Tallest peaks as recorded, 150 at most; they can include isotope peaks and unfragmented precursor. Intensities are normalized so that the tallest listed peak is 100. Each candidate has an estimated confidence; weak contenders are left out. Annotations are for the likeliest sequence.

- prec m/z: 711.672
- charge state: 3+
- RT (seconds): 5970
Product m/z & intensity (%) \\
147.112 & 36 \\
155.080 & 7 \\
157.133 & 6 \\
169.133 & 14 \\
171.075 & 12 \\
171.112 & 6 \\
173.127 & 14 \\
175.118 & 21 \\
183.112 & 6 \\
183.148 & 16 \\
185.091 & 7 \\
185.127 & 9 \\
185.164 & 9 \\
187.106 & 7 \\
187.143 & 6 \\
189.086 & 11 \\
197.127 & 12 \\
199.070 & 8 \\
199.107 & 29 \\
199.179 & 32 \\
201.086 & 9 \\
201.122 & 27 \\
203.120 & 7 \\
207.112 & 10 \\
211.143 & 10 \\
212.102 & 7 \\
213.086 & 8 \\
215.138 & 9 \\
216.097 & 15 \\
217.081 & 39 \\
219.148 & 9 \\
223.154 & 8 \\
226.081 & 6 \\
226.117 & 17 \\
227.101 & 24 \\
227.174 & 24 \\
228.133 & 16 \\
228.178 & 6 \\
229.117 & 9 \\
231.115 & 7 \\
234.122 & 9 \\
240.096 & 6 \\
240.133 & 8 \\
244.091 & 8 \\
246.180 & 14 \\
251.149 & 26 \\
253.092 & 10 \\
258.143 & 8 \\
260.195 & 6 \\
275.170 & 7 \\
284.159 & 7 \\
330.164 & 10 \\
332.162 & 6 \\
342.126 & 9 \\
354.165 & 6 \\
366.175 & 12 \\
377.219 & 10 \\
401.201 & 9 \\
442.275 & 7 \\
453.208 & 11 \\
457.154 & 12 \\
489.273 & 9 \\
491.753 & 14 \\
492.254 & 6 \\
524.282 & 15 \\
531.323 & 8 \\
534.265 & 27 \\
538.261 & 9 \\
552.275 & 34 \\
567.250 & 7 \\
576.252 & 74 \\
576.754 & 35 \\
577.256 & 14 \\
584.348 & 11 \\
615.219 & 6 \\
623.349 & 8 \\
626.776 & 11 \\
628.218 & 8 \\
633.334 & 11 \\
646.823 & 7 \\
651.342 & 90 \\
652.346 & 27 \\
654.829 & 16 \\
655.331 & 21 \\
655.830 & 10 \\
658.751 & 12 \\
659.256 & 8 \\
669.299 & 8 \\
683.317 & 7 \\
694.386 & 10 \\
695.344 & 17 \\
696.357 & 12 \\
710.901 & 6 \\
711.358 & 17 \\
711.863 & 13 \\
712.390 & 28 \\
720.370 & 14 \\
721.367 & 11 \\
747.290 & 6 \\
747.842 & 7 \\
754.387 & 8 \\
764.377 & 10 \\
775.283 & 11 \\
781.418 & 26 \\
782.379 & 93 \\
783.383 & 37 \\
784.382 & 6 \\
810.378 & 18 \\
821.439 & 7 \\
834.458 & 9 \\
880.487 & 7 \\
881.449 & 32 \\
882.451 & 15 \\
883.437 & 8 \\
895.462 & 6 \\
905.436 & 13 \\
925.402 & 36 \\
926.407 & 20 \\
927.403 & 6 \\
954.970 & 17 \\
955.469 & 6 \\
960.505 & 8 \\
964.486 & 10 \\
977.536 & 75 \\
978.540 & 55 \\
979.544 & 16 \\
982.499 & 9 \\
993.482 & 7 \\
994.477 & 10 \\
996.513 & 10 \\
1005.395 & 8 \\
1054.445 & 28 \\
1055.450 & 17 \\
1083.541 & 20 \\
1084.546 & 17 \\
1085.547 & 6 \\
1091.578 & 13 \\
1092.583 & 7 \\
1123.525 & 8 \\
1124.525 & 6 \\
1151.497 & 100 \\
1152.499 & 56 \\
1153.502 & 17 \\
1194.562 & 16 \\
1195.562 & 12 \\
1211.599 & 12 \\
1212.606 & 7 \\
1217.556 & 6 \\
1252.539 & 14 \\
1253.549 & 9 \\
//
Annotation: y1 +K = 147.112, y2 +V = 246.180, y3 +M = 377.219, y4 +F = 524.282, y6 +GN = 695.344, y7 +D = 810.378, y8 +D = 925.402, y9 +E = 1054.445, y10 +P = 1151.497, y10^2+ = 576.252, y11 +T = 1252.539, y11^2+ = 626.776, b2 +LH = 251.149, b3 +D = 366.175, b4 +S = 453.208, b5 +V = 552.275, b6 +V = 651.342, b7 +M = 782.379, b8 +V = 881.449, b9 +T = 982.499, b9^2+ = 491.753, y10-H2O^2+ = 567.250, b5-H2O = 534.265, b6-H2O = 633.334, b7-H2O = 764.377, b9-H2O = 964.486, a2 = 223.154, a6 = 623.349, a7 = 754.387, internal TP-CO = 171.112, internal VT-CO = 173.127, internal VT-H2O = 183.112, internal SV = 187.106, internal TP = 199.107, internal VT = 201.122, internal VM-CO = 203.120, internal PE = 227.101, internal VM = 231.115, internal HD = 253.092, internal MVT = 332.162, internal PED = 342.126, internal DSVV = 401.201, internal PEDD = 457.154, internal PEDDGN = 628.218, b9^2+ M+1 = 492.254, y10^2+ M+1 = 576.754, y10^2+ M+2 = 577.256, b6 M+1 = 652.346, b7 M+1 = 783.383, b7 M+2 = 784.382, b8 M+1 = 882.451, y8 M+1 = 926.407, y8 M+2 = 927.403, y9 M+1 = 1055.450, y10 M+1 = 1152.499, y10 M+2 = 1153.502, y11 M+1 = 1253.549
Best candidate: LHDSVVMVTPEDDGNFMVK
Est. probability: 0.99
Modifications: none
Chemical formula: C92H145N23O31S2
Calculated mass: 2131.9918 Da
Backbone bonds with an ion: 16 of 18
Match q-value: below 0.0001
Source protein: Adipose secreted signaling protein (ADISSP, A0A671TUW4)
Protein positions: 35-53

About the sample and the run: The analysed material came from Sparus aurata. Gilthead seabream were exposed to mild and more intense levels of different stressors (overcrowding, repeated net-handling, hypoxia) in triplicate tanks, with four fish per tank sampled. Skin mucus proteomes were profiled by shotgun proteomics to find minimally invasive stress biomarkers and stress-related pathway changes. Sample details: material: skin mucus; treatment: hypoxia. Enzymatic digestion was performed using trypsin. Acquisition instrument: Q Exactive.